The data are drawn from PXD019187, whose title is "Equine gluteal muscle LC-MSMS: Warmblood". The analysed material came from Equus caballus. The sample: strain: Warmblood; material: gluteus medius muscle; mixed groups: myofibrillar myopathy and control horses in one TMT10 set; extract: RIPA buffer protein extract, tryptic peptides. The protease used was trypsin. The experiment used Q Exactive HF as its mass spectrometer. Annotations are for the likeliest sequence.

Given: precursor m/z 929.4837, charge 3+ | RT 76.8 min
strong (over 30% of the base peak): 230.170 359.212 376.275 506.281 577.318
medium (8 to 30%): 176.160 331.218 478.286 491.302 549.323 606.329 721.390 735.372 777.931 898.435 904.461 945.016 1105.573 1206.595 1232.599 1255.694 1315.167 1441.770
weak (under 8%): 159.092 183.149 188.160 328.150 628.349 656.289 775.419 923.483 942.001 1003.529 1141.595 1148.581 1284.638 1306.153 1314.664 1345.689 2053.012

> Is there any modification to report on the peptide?
Yes, the peptide carries a TMT 6/10/11-plex tag on the N-terminus, a TMT 6/10/11-plex tag on K12 and a TMT 6/10/11-plex tag on K17.

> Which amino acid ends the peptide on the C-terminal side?
Lysine, symbol K.

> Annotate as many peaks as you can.
y1 376.275; y2 491.302; y3 606.329; y4 735.372; y5 898.435; y6 1255.694; y6++ 628.349; y7 1441.770; y7++ 721.390; y8++ 777.931; y11++ 942.001; y14++ 1105.573; b1 359.212; b2 506.281; b3 577.318; b5 775.419; b6 904.461; b7 1003.529; b9 1232.599; b10 1345.689; b12++ 945.016; b15++ 1148.581; a1 331.218; a2 478.286; a3 549.323; parent-H2O+++ 923.483; internal PTE 328.150; internal PTEVND 656.289; immonium W 159.092; cleaved tag 230.170

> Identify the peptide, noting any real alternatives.
1) (tmt)-EFAPTEVNDIWK(tmt)YEDDK(tmt) | very strong, 99%

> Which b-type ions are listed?
b1, b2, b3, b5, b6, b7, b9, b10, b12 and b15.